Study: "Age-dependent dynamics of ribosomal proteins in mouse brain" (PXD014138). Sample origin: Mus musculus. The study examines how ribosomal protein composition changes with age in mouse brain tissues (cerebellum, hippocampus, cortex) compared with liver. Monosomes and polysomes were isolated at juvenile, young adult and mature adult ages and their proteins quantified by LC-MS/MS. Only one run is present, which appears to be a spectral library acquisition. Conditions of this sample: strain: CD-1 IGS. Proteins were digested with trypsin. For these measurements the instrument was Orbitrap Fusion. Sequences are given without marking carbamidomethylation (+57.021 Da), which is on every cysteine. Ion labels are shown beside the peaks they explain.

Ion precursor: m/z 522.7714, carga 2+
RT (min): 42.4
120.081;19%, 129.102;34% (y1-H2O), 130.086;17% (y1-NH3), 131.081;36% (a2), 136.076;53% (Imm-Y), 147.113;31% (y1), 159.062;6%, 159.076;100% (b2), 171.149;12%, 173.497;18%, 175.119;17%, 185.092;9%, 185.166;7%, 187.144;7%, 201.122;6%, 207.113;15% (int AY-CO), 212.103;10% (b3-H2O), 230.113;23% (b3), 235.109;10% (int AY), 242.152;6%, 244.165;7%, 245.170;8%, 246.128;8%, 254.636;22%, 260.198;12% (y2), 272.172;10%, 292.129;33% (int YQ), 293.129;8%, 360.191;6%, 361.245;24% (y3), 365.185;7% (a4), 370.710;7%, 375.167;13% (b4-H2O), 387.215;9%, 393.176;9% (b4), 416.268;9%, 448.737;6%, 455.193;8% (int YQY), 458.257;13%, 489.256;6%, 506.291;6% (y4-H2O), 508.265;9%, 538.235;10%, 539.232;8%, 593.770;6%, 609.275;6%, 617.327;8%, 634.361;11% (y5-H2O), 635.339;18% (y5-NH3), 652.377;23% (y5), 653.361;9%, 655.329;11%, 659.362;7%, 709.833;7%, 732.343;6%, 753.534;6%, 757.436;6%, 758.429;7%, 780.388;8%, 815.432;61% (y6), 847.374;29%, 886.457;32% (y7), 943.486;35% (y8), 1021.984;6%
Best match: TGAYQYTIK (secure)
Modified residues: none | Calculated monoisotopic mass: 1043.5288 Da | Precursor mass error: -0.5 ppm | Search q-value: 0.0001 | Source protein: Nuclear pore membrane glycoprotein 210 (Nup210, Q9QY81) | Species: Mus musculus